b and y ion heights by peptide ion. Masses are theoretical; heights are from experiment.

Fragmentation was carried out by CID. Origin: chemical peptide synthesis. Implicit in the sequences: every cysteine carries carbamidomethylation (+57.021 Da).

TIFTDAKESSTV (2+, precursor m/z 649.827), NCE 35
215.14	18	b2+
219.13	5	y2+
306.17	8	y3+
362.21	10	b3+
389.21	1	b7++
393.20	4	y4+
418.70	1	y8++
463.26	12	b4+
469.23	2	y9++
497.25	4	b9++
522.24	7	y5+
540.76	5	b10++
542.76	90	y10++
578.28	20	b5+
591.29	35	b11++
599.30	2	y11++
721.37	19	y7+
777.41	6	b7+
836.40	23	y8+
906.46	7	b8+
937.45	39	y9+
993.49	19	b9+
1080.52	13	b10+
1084.52	100	y10+
1181.57	4	b11+

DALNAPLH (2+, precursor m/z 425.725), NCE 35
156.08	2	y1+
187.07	25	b2+
300.16	44	b3+
332.69	47	y6++
366.21	30	y3+
368.21	4	y7++
414.20	28	b4+
437.25	45	y4+
485.24	17	b5+
551.29	100	y5+
664.38	35	y6+

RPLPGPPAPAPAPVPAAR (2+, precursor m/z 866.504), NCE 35
254.16	5	b2+
317.19	2	y3+
367.25	6	b3+
414.25	34	y4+
442.26	2	b9++
464.30	2	b4+
473.78	2	y10++
477.78	4	b10++
513.31	6	y5+
521.32	20	b5+
526.31	7	b11++
557.82	1	y12++
561.82	8	b12++
606.35	39	y13++
610.37	28	y6+
618.37	3	b6+
634.86	5	y14++
659.89	6	b14++
681.40	5	y7+
683.39	34	y15++
715.42	3	b7+
739.93	8	y16++
743.93	9	b16++
778.46	27	y8+
779.45	14	b17++
786.46	22	b8+
788.45	9	y17++
849.49	56	y9+
883.51	3	b9+
946.55	47	y10+
954.55	45	b10+
1017.58	3	y11+
1051.60	3	b11+
1114.64	11	y12+
1122.64	60	b12+
1211.69	27	y13+
1219.69	3	b13+
1268.71	9	y14+
1318.76	100	b14+
1365.76	48	y15+
1478.85	10	y16+
1486.85	6	b16+
1557.89	29	b17+
1575.90	31	y17+

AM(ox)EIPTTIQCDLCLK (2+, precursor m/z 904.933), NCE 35
348.12	9	b3+
420.23	2	y3+
461.21	18	b4+
533.31	2	y4+
648.34	1	y5+
659.31	1	b6+
674.83	8	y11++
731.38	2	y12++
760.35	3	b7+
795.90	1	y13++
808.37	5	y6+
873.44	10	b8+
936.43	13	y7+
1001.50	2	b9+
1049.51	6	y8+
1150.56	5	y9+
1251.61	2	y10+
1276.55	1	b11+
1348.66	100	y11+
1389.64	2	b12+
1461.74	2	y12+
1590.79	2	y13+
1662.75	2	b14+

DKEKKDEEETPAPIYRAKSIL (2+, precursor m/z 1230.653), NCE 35
373.17	2	b3+
501.27	6	b4+
531.35	1	y5+
629.36	7	b5+
687.45	4	y6+
729.92	3	y13++
744.39	7	b6+
850.51	8	y7+
873.43	6	b7+
887.43	2	b15++
963.60	2	y8+
965.48	2	b16++
980.52	5	y17++
1001.00	2	b17++
1002.47	10	b8+
1044.57	30	y18++
1060.65	25	y9+
1065.05	35	b18++
1108.56	14	b19++
1131.52	19	b9+
1165.11	62	b20++
1173.14	100	y20++
1232.56	1	b10+
1329.62	29	b11+
1400.65	10	b12+
1458.83	14	y13+
1587.87	13	y14+
1610.79	3	b14+
1716.92	26	y15+
1773.85	2	b15+
1831.94	17	y16+
1929.96	1	b16+
1960.04	7	y17+